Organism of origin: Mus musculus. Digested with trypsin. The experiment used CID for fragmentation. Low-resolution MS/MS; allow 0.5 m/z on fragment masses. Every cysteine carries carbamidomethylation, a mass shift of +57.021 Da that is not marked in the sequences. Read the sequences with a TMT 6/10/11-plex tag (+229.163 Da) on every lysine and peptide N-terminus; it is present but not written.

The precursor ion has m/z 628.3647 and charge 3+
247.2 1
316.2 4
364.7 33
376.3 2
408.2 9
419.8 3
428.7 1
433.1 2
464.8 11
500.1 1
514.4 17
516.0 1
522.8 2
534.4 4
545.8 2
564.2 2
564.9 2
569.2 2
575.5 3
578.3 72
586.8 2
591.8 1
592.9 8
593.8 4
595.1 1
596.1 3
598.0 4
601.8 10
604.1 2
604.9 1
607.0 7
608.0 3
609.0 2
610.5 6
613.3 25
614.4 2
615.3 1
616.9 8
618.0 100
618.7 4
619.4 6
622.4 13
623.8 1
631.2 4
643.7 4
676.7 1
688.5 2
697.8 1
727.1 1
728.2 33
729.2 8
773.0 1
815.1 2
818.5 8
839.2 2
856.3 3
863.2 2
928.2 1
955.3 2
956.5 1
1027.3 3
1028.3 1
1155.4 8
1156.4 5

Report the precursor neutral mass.
Applying (m/z − 1.00728) × 3 yields 1882.072 Da.

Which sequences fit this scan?
YDGLHIVQPPTGK - 99%

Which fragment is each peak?
y2 433.1
y4 631.2
y4²⁺ 316.2
y5 728.2
y5²⁺ 364.7
y6 856.3
y7 955.3
b5²⁺ 408.2
b6²⁺ 464.8
b7 1027.3
b7²⁺ 514.4
b8 1155.4
b8²⁺ 578.3
y4-H2O 613.3
b9-H2O²⁺ 618.0
prec-H2O³⁺ 622.4
y4-H2O 13C 614.4
y5 13C 729.2
y7 13C 956.5
b7 13C 1028.3
b8 13C 1156.4

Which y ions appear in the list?
y2, y4, y5, y6 and y7.

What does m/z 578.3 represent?
For m/z 578.3, the assignment is b8²⁺: the first 8 residues (YDGLHIVQ), charge 2+.